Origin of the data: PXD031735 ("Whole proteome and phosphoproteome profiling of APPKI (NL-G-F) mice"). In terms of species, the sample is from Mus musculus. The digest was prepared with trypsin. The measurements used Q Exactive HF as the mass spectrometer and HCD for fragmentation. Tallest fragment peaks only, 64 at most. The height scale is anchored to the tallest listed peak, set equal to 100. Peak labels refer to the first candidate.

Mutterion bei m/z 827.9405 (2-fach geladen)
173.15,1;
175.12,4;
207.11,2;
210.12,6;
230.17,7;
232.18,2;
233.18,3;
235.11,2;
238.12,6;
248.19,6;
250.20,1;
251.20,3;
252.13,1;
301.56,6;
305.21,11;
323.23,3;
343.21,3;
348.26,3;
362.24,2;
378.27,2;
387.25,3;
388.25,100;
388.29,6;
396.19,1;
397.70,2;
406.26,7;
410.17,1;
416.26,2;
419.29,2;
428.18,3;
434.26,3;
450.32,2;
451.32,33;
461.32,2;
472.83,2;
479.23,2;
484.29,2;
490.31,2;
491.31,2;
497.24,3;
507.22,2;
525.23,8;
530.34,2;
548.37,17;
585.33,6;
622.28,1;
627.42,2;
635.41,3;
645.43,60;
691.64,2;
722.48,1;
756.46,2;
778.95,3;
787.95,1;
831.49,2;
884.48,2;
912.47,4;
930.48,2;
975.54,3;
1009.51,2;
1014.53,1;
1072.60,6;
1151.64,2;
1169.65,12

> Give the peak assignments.
int. PPG 252.13 | tag ion 305.21 | int. PPGSG 396.19 | int. PGSGE 428.18 | y1 451.32 | int. PPGSGE 525.23 | y2 548.37 | y9(2+) 585.33 | y3-H2O 627.42 | y3 645.43 | y4-H2O 756.46 | precursor-H3PO4(2+) 778.95 | y5 831.49 | b7-H3PO4 912.47 | y7 975.54 | y8 1072.60 | y9-H2O 1151.64 | y9 1169.65

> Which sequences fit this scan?
(tmtpro)-T(ph)PPGSGEPPK(tmtpro), 99%